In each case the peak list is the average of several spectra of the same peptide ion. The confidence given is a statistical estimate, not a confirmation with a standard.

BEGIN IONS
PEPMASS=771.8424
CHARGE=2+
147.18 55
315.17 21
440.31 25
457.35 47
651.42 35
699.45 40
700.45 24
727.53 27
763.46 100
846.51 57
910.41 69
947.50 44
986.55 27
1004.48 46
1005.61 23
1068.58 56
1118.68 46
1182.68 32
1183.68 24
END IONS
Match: SGSENGTM[+15.9949]IENM[+15.9949]IK
How sure: 90%
Mods: oxidation on M8 and oxidation on M12
Explained intensity: 51%
Residues whose order the peaks leave open: S1-E4, G6-T7, I9-I13
Peak assignments: y1 = 147.18, y6 = 763.46, y7 = 910.41, y9 = 1068.58, y10 = 1182.68, b10-H2O = 1004.48, b10-H2O isotope = 1005.61, y10 isotope = 1183.68

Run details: The biological material was derived from Zea mays. MS2 fragmentation method: HCD. Fragments were measured at unit resolution, so match them within 0.5 m/z.